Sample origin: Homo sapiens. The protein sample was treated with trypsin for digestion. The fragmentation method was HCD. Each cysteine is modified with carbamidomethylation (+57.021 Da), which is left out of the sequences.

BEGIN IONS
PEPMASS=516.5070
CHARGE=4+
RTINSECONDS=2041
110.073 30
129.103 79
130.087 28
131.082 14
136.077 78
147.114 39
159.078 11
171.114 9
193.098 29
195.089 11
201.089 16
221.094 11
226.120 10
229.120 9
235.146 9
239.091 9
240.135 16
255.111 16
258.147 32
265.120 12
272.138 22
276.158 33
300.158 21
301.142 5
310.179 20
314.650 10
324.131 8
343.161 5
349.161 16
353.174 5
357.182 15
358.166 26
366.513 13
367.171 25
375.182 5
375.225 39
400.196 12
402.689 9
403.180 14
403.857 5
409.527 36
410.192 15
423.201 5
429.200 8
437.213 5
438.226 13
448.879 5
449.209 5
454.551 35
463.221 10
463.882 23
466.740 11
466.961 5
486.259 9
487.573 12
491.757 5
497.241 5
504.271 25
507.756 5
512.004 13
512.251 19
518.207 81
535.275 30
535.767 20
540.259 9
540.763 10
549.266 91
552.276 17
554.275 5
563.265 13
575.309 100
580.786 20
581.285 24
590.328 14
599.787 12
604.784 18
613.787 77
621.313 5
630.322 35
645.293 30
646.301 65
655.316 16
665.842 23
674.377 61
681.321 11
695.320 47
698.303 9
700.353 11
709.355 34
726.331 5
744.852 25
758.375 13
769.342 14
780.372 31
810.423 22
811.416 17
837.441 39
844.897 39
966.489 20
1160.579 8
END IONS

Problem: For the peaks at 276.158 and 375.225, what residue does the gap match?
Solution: The separation is 99.067, consistent with valine (V) at residue mass 99.068.

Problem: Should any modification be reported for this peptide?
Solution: No modifications to list.

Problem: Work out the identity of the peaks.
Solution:
immonium H	110.073
y1-H2O	129.103
y1-NH3	130.087
SA-CO internal	131.082
immonium Y	136.077
y1	147.114
SA internal	159.078
AV internal	171.114
GH internal	195.089
AE internal	201.089
EV internal	229.120
b2-NH3	255.111
y2-H2O	258.147
b2	272.138
y2	276.158
VAE internal	300.158
b5-H2O^2	314.650
GHE internal	324.131
b6-H2O^2	358.166
b10^3	366.513
b6^2	367.171
a3	375.182
y3	375.225
b7^2	402.689
b3	403.180
b11^3	409.527
VGHE internal	423.201
AEVE internal	429.200
EYVA internal	463.221
b12^3	463.882
y4-H2O	486.259
y4	504.271
precursor-H2O^4	512.004
precursor-NH3^4	512.251
b4	518.207
b10-H2O^2	540.259
b10-H2O^2 iso1	540.763
b10^2	549.266
y9^2	552.276
y5	575.309
y10^2	580.786
y10^2 iso1	581.285
b11-H2O^2	604.784
b11^2	613.787
y11-H2O^2	621.313
y11^2	630.322
b5	646.301
y12^2	665.842
y6	674.377
b12^2	695.320
y13-H2O^2	700.353
y13^2	709.355
b13^2	744.852
b14^2	780.372
y7	837.441
b15^2	844.897
y8	966.489

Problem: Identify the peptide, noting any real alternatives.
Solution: DRMDKSAVGHEYVAEVEK
ID confidence: 99%